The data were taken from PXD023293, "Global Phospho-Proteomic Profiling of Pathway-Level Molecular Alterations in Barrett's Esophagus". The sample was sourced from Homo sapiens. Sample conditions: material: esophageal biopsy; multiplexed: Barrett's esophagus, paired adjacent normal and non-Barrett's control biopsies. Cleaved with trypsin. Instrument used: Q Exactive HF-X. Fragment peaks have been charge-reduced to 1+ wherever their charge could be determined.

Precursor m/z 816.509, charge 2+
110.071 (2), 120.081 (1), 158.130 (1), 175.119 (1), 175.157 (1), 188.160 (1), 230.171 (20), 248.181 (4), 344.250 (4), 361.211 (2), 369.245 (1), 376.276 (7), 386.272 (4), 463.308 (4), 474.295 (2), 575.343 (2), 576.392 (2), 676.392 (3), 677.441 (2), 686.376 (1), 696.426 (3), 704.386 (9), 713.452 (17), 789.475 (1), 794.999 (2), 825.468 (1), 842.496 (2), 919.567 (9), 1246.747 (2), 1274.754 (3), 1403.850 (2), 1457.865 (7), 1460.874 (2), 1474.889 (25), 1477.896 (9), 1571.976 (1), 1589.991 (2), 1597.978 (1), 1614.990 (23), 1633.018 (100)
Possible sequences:
1. [+229.1629]-RVLDELTLSK[+229.1629] (high, 99%)
PTMs: a TMT 6/10/11-plex tag on the N-terminus and a TMT 6/10/11-plex tag on K10 | Chemical formula: C67[13C]8H132N16[15N]2O21 | Share of listed intensity explained: 25% | Bonds covered: 7 of 9 | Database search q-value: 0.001 | Protein: Keratin, type I cytoskeletal 13 (KRT13, P13646) | Protein positions: 213-222 | Taxon: Homo sapiens | Order not shown by the fragments: V2-D4
Identified fragments:
230.17	tag ion
713.45	b4
919.57	y6
376.28	y1
463.31	y2
386.27	b1
696.43	b4-17
677.44	y4
576.39	y3
1246.75	y9
842.50	b5
825.47	b5-17